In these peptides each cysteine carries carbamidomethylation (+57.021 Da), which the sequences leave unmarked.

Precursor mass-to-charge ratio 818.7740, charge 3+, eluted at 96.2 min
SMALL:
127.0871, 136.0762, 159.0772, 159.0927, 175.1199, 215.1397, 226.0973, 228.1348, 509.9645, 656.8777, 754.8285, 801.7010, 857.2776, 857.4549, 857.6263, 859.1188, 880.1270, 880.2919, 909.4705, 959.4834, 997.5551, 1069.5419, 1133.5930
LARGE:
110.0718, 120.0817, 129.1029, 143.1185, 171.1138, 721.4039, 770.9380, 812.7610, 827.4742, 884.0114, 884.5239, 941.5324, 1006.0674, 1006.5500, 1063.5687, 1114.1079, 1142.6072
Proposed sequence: GLGTDEDILVEILASRNNQQIR (0.99)
Mods: none; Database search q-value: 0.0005; Order not shown by the fragments: G1-L2, I12-I21
Assignments:
mz,ion
175.1199,y1
656.8777,y11²⁺
721.4039,y12²⁺
770.9380,y13²⁺
827.4742,y14²⁺
884.0114,y15²⁺
941.5324,y16²⁺
1006.0674,y17²⁺
1063.5687,y18²⁺
1114.1079,y19²⁺
1142.6072,y20²⁺
171.1138,b2
228.1348,b3
1069.5419,y9-NH3
997.5551,y17-NH3²⁺
1133.5930,y20-H2O²⁺
143.1185,a2
812.7610,precursor-H2O³⁺
159.0772,GT internal

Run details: Species listed for the study: Anolis carolinensis and Pogona vitticeps. The study tests whether genes linked to claws (hair keratin homologs and epidermal differentiation complex genes EDYM1 and EDCCs) are expressed as proteins in lizard claws. Claws or claw-bearing toes and skin of the green anole and bearded dragon were compared by shotgun proteomics. The peptides come from proteins digested with trypsin. Instrument and fragmentation method: Orbitrap Exploris 480, HCD.